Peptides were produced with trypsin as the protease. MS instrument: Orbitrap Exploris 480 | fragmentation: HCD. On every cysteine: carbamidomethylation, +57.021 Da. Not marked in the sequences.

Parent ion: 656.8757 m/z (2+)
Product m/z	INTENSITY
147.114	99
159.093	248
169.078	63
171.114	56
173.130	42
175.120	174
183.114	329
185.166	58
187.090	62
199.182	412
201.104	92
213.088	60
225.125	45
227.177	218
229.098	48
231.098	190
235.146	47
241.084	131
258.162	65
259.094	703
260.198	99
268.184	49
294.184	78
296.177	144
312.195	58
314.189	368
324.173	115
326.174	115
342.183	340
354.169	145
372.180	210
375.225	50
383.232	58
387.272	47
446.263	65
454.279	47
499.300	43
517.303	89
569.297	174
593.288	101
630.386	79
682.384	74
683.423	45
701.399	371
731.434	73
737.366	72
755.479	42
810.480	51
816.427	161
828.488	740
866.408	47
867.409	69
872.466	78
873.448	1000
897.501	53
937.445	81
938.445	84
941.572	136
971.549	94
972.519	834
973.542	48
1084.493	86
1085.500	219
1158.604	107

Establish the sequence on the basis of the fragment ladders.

Since the precursor at m/z 656.8757 has charge 2+, its neutral mass is 1311.737 Da.

y-ion ladder, read starting at the C-terminus, from H2O plus a proton (19.018):
y1 147.114: +128.096 = K
y2 260.198: +113.084 = L/I
y3 375.225: +115.027 = D
y4 446.263: +71.038 = A
y5 517.303: +71.040 = A
y6 630.386: +113.083 = L/I
y7 731.434: +101.048 = T
y8 828.488: +97.054 = P
y9 941.572: +113.084 = L/I
Gap from the last y ion to MH+: 371.17 = unidentified residues

b ladder as read from the N-terminus, with a proton (1.007) as the base:
b2 259.094: +258.087 = possibly E + E
b3 372.180: +113.086 = L/I

Sequence with mass gaps: (258.087 Da)LLPTLAADLK. L = Leu or Ile.

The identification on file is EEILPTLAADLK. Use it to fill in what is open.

- EE: calculated 258.085, observed 258.087
The peptide's calculated mass is 1311.729 Da.

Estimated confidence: confident, 99%
Annotation: 147.114 (y1), 231.098 (a2), 241.084 (b2-H2O), 259.094 (b2), 260.198 (y2), 294.184 (internal LPT-H2O), 312.195 (internal LPT), 354.169 (b3-H2O), 372.180 (b3), 375.225 (y3), 383.232 (internal PTLA), 446.263 (y4), 517.303 (y5), 569.297 (internal PTLAAD), 630.386 (y6), 731.434 (y7), 810.480 (y8-H2O), 828.488 (y8), 941.572 (y9)